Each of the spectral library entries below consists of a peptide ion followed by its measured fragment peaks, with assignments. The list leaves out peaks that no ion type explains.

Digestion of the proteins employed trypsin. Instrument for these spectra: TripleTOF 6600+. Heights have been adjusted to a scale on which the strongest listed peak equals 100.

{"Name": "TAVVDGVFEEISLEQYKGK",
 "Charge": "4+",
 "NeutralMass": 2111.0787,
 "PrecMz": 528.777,
 "peakList": [[102.06, 13, "imm(E)"], [120.08, 100, "imm(F)"], [129.10, 13, "y1-H2O"], [173.09, 13, "b2"], [201.12, 7, "int. IS"], [243.13, 13, "int. EI"], [312.17, 13, "y5 2+"], [519.25, 13, "int. FEEI"], [533.31, 20, "y9 2+"], [543.27, 54, "b6"], [597.83, 27, "y10 2+"], [642.34, 20, "b7"], [653.35, 20, "y11-H2O 2+"], [752.39, 20, "y6"], [952.51, 21, "y8"], [1323.68, 13, "y11"], [1470.74, 30, "y12"]]}
Probability correct: 98%

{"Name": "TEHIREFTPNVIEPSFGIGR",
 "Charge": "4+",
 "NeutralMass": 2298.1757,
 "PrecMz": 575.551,
 "peakList": [[110.07, 5, "imm(H)"], [311.17, 6, "int. PNV"], [367.20, 26, "y7 2+"], [368.15, 5, "b3"], [402.25, 17, "y4"], [549.31, 27, "y5"], [553.30, 7, "int. PNVIE"], [618.33, 7, "y6-H2O"], [636.35, 31, "y6"], [715.39, 12, "y7-H2O"], [716.38, 7, "y7-NH3"], [733.40, 90, "y7"], [783.91, 7, "b13 2+"], [844.43, 14, "y8-H2O"], [862.45, 37, "y8"], [913.47, 5, "b7"], [996.49, 5, "b8-H2O"], [997.47, 7, "b8-NH3"], [1014.50, 10, "b8"], [1225.60, 100, "b10"], [1324.66, 37, "b11"], [1437.75, 7, "b12"]]}
Probability correct: 99%